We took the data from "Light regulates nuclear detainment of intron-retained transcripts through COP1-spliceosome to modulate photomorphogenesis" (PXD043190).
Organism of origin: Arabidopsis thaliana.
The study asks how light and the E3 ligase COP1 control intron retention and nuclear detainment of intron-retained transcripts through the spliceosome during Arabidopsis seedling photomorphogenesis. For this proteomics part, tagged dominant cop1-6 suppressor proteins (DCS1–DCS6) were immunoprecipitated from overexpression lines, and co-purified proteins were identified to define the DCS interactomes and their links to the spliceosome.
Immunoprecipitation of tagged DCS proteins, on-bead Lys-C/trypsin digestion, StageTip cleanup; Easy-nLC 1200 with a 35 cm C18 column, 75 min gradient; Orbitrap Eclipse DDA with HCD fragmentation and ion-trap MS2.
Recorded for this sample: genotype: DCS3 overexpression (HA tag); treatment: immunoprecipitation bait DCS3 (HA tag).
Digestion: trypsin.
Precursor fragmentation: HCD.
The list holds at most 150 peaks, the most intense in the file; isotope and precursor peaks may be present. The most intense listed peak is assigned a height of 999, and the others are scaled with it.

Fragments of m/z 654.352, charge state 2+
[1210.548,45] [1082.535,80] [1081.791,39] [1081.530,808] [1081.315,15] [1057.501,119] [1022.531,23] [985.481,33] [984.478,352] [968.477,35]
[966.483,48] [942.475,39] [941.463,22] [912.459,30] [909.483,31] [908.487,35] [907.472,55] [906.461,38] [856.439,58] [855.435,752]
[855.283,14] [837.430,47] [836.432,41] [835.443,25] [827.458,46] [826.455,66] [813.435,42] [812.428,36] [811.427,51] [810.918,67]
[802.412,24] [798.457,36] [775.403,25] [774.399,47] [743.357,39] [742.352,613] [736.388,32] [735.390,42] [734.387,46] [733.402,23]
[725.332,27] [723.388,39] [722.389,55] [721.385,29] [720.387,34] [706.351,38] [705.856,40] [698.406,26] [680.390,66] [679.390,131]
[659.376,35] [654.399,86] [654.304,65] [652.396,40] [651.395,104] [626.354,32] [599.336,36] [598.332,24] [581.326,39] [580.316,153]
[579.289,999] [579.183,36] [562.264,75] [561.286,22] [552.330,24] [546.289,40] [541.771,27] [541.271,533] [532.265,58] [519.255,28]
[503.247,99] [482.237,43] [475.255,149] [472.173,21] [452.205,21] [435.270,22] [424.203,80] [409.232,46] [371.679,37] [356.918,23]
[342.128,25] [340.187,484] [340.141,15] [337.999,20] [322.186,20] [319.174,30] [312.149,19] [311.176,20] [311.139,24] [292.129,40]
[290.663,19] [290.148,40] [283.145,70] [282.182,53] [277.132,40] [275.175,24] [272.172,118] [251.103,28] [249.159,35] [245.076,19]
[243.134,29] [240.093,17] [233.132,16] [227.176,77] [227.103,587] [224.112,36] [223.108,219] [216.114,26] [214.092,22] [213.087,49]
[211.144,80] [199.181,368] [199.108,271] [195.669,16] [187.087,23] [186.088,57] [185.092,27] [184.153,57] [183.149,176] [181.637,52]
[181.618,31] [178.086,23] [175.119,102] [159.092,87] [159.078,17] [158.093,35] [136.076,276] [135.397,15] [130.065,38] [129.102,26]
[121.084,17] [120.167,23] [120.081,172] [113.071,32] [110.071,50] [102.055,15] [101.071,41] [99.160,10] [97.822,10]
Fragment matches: y5+ 579.289, y9+ 1081.530, y7+ 855.435, y6+ 742.352, int PE 227.103, y9++ 541.271, int IPE 340.187, a2+ 199.181, y8+ 984.478, imm Y 136.076, int PE-CO 199.108, int IP-CO 183.149, y1+ 175.119, int PELY 503.247, int IP 211.144, y9+ M+1 1082.535, b2+ 227.176, y5-NH3+ 562.264, y7+ M+1 856.439, y9-H2O++ 532.265, int IP-CO M+1 184.153, y7-H2O+ 837.430, y4+ 482.237, y5++ 290.148, y6+ M+1 743.357, y6++ 371.679, y1-NH3+ 158.093, y8+ M+1 985.481, y3+ 319.174, int EL 243.134, y6-NH3+ 725.332, y9++ M+1 541.771, imm E 102.055
Hits:
1. IIPELYPYGSR, probability 0.99
Modified residues: none
Intensity explained: 62%
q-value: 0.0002
Neutral mass: 1306.689 Da
Order taken from the database: G9-S10